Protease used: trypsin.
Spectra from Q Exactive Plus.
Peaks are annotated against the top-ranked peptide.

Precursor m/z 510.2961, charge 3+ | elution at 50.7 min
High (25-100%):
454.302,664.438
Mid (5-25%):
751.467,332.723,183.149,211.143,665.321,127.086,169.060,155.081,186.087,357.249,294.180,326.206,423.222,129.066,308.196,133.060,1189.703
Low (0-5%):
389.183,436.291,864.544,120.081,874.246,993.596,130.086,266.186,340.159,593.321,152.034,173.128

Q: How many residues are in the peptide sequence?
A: A total of 15 residues.

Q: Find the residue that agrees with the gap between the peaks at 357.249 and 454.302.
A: A gap of 97.053 fits proline (P), residue mass 97.053.

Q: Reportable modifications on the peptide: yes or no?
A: Negative.

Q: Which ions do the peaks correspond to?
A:
357.249 y3 +PLK
454.302 y4 +P
664.438 y6 +PL
332.723 y6(2+)
751.467 y7 +S
864.544 y8 +L
993.596 y9 +E
1189.703 y11 +PV
186.087 b2 +GQ
340.159 b4 +GP
665.321 b7 +PVE
130.086 y1-NH3
436.291 y4-H2O
169.060 b2-NH3
127.086 int GP-CO
155.081 int GP
183.149 int PL-CO
211.143 int PL
294.180 int PPV
308.196 int PLP
423.222 int PPVE

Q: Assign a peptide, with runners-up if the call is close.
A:
* GQGPPVELSPLPPLK	0.99

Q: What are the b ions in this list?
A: b2, b4 and b7.

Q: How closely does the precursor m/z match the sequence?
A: Compared with the calculated m/z (510.2960), the error amounts to +0.3 ppm.